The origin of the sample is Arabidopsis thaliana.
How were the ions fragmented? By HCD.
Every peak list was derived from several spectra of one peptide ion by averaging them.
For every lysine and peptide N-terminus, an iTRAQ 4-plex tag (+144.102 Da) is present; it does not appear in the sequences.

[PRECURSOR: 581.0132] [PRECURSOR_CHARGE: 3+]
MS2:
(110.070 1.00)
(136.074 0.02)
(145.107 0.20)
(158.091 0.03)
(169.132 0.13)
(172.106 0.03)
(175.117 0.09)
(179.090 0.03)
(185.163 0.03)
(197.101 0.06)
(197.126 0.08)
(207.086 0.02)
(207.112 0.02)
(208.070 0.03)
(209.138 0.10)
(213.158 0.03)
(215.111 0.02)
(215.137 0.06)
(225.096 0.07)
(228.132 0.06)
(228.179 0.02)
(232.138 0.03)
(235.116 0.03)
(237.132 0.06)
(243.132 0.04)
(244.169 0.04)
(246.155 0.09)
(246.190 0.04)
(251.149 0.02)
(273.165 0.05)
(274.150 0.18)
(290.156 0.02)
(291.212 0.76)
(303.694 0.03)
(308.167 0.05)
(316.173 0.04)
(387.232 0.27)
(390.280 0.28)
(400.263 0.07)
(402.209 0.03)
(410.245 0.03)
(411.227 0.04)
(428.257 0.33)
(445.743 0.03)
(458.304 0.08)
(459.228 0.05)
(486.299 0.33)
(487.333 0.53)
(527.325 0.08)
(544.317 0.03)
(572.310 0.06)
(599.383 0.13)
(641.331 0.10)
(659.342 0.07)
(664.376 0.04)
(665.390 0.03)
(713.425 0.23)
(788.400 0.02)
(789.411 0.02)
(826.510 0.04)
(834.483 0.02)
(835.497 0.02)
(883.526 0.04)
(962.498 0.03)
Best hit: ELVLNLGFSHPVK, 0.99
PTMs: only the fixed ones | Explained intensity: 71%
Assignments: 291.212 y1 +K; 390.280 y2 +V; 487.333 y3 +P; 244.169 y3++; 274.150 b1 +E; 387.232 b2 +L; 486.299 b3 +V; 599.383 b4 +L; 713.425 b5 +N; 826.510 b6 +L; 883.526 b7 +G; 246.155 a1; 458.304 a3; 169.132 internal-PV-CO; 185.163 internal-LV-CO; 197.101 internal-SH-CO; 197.126 internal-PV; 207.086 internal-SH-H2O; 213.158 internal-LV; 225.096 internal-SH; 228.132 internal-LN; 235.116 internal-HP; 110.070 immonium H; 145.107 whole tag